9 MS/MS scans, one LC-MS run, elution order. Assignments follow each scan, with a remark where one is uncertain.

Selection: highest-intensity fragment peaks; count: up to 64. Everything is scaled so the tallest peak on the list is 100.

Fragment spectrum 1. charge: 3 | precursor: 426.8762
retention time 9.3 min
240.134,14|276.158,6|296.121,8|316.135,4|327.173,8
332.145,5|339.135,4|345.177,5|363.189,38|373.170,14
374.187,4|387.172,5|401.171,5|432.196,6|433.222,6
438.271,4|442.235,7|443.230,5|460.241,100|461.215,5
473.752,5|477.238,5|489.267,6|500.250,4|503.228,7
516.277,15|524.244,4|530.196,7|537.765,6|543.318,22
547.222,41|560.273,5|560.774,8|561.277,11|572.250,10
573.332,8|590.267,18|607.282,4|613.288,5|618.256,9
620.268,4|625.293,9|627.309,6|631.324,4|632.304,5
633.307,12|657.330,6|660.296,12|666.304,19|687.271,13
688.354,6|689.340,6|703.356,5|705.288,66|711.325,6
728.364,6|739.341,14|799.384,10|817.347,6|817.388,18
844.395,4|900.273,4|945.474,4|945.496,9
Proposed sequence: not identified

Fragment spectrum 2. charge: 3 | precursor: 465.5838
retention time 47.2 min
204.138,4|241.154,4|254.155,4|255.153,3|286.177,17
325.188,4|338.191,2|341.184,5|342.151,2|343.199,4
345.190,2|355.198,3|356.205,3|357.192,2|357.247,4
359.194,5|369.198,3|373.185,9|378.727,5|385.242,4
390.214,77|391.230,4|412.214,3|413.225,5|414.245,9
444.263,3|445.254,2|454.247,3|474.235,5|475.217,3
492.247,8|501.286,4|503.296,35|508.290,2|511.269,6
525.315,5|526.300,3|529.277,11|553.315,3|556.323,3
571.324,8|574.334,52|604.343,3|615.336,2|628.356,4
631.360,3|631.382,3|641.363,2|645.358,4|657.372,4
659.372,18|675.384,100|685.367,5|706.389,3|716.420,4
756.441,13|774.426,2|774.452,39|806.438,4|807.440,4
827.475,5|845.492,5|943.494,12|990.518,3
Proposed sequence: unassigned

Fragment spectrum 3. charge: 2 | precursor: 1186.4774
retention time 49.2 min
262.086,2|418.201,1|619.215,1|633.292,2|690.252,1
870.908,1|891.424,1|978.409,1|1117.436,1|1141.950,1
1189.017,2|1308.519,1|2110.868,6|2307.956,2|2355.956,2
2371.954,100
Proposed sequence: unassigned

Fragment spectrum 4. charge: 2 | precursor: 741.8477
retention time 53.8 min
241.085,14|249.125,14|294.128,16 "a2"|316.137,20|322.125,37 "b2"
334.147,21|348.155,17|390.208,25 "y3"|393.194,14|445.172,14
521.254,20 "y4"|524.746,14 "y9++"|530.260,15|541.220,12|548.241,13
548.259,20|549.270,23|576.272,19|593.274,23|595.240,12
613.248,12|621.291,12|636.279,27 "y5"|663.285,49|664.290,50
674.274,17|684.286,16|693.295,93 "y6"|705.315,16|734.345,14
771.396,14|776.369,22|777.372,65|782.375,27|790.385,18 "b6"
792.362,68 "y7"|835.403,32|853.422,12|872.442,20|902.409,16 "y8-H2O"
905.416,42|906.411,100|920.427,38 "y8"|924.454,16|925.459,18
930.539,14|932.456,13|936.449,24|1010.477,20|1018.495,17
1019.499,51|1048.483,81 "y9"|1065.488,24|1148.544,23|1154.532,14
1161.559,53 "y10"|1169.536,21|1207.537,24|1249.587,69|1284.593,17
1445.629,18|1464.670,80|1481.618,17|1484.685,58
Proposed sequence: FC(pam)IQQVGDMTNR, confident, 99%
Modifications: propionamide on C2
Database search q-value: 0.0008

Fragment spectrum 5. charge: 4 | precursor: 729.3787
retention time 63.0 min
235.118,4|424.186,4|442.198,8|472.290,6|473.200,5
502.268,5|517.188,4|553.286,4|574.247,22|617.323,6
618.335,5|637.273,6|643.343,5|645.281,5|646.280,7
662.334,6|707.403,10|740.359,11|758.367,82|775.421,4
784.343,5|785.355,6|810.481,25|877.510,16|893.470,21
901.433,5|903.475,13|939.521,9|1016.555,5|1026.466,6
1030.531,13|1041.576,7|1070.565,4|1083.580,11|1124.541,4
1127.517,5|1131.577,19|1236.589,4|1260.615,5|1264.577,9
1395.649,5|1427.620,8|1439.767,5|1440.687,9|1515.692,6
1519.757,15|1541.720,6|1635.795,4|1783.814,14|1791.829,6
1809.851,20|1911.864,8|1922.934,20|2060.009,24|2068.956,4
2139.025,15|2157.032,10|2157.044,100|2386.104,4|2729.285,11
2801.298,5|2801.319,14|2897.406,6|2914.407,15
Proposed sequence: not identified

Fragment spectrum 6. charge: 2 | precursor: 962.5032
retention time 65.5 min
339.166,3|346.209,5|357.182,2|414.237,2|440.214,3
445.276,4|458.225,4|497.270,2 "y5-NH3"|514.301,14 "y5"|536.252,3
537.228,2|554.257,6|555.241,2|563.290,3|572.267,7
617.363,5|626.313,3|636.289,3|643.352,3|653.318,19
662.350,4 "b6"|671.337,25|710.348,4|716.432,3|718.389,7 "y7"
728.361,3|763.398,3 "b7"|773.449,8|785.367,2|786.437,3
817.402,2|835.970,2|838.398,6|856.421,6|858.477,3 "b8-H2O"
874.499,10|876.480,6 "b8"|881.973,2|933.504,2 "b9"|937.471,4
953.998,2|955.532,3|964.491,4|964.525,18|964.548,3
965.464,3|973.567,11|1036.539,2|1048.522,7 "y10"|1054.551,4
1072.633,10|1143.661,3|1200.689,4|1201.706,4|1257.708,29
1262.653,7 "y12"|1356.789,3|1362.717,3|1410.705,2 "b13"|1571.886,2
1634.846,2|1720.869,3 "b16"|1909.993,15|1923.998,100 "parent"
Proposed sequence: YKDGVVTIGC(pam)VGFPNVGK, probable, 90%
Modifications: propionamide on C10
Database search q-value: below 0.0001

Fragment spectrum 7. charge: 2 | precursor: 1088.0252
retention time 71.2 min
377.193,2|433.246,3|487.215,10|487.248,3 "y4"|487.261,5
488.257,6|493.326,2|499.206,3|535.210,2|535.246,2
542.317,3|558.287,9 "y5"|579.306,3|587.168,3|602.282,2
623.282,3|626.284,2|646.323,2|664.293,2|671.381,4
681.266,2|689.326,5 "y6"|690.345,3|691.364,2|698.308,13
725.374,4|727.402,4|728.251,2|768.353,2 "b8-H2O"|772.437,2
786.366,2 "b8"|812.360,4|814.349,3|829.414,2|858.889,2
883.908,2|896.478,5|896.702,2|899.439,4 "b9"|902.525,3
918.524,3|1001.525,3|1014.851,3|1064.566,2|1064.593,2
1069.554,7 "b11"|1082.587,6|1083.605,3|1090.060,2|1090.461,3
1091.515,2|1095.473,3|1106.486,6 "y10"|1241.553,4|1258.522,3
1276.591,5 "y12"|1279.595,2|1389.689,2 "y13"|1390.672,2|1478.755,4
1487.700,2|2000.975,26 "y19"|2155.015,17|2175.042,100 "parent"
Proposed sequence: SSPGTQDLLGIQTGMMAPENK, probable, 90%
Modifications: none
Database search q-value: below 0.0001

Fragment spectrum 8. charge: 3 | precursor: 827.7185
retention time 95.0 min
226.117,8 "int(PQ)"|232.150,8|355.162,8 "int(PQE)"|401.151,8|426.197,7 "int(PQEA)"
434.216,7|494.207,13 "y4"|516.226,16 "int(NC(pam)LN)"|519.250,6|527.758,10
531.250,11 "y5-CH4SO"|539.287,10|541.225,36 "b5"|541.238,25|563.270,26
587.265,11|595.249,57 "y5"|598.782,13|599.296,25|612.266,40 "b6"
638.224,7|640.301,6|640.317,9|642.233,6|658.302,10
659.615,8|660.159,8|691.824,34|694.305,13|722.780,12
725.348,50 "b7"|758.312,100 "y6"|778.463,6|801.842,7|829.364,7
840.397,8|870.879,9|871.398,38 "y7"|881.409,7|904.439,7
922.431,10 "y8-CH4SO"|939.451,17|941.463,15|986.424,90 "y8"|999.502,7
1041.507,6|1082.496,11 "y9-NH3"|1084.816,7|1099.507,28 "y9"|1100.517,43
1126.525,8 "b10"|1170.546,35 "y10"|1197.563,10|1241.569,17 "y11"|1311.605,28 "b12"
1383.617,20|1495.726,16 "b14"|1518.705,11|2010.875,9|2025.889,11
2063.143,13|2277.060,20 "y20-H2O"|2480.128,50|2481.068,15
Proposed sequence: ADPQEAINC(pam)LNAAIDIYTDM(ox)GR, confident, 99%
Modifications: propionamide on C9 and oxidation on M20
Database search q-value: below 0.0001

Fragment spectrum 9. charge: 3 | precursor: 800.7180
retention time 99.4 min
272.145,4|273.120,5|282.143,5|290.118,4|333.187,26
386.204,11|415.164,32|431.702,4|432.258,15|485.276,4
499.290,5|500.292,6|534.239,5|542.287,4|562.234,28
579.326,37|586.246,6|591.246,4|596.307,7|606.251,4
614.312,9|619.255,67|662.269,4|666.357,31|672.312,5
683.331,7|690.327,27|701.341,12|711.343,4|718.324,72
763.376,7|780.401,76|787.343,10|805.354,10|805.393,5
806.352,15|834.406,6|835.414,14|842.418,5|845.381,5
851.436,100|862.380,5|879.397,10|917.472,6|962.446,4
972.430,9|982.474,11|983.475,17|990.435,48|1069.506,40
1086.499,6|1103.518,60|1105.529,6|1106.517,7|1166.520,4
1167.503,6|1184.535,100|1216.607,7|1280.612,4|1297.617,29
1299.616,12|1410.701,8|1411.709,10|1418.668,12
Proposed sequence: none found

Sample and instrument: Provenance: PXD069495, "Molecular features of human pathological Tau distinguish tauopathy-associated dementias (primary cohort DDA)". The biological source of the sample is Homo sapiens. Digestion was done with trypsin. Data acquired on timsTOF Pro.